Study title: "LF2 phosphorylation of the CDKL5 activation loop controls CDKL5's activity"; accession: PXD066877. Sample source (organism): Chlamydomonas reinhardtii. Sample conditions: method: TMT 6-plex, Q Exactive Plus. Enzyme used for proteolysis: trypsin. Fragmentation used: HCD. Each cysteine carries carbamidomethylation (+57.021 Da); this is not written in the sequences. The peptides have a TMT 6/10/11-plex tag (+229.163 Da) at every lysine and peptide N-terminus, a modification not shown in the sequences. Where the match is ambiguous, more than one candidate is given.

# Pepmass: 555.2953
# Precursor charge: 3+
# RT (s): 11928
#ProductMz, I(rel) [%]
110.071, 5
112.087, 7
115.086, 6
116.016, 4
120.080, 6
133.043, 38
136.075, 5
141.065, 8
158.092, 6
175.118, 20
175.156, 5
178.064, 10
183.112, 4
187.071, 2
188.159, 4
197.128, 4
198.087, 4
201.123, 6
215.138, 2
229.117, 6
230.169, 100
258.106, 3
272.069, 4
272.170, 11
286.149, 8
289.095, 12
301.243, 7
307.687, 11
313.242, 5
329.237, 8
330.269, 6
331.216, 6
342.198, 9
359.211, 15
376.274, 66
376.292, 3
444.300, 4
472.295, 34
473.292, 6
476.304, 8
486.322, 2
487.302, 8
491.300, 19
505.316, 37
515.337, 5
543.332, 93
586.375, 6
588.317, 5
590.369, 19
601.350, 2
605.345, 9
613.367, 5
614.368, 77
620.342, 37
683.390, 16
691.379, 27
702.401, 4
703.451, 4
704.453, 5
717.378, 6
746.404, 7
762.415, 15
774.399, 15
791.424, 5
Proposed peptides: {"ELAACQAADEK": 0.99}
Formula: C64[13C]8H120N16[15N]2O24S | Calculated mass: 1662.8653 Da | Explained intensity: 67% | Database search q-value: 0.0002 | Observed mass: 1662.864 Da | Residues the ladder does not order: none
Marked peaks: 376.27 is y1, 505.32 is y2, 620.34 is y3, 691.38 is y4, 762.42 is y5, 359.21 is b1, 472.30 is b2, 543.33 is b3, 614.37 is b4, 774.40 is b5, 487.30 is y2-H2O, 331.22 is a1, 444.30 is a2, 515.34 is a3, 586.38 is a4, 746.40 is a5, 187.07 is int(AD), 258.11 is int(AAD), 289.10 is int(CQ), 133.04 is imm. C(cam), 230.17 is whole tag